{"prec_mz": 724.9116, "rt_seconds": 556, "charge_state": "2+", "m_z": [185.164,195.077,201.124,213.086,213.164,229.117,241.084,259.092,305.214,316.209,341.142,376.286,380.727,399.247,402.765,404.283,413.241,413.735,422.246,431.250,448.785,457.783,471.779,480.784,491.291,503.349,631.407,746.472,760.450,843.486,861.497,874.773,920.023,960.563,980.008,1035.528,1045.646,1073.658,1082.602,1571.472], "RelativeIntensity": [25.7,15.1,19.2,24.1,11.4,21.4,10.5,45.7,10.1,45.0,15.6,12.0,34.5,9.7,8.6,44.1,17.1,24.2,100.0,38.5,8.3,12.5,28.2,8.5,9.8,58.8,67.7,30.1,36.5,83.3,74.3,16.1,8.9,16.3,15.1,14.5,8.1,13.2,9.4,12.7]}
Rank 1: (+304.21)-VVQETVLVEE
Confidence in the match: very high
Modified residues: a TMTpro tag on the N-terminus; Molecular formula: C58[13C]7H110N12[15N]2O22; Precursor error: -0.6 ppm; Cleavages seen: 7 of 9; Protein match: Band 4.1-like protein 3 (EPB41L3, Q9Y2J2); Position in protein: 851-860; Organism: Homo sapiens; Observed mass: 1447.809 Da; Peptide ends: one end was not made by the enzyme; Order not shown by the fragments: V8-E10
Assigned peaks:
m/z 201.124: internal TV
m/z 229.117: internal VE
m/z 259.092: y2-H2O
m/z 305.214: whole tag
m/z 376.286: a1
m/z 404.283: b1
m/z 503.349: b2
m/z 631.407: b3
m/z 760.450: b4
m/z 843.486: b5-H2O
m/z 861.497: b5
m/z 960.563: b6
m/z 1073.658: b7

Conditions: The sample derives from Homo sapiens. Protein digestion was performed with trypsin. The mass spectrometer used was Orbitrap Astral, with HCD as the fragmentation method.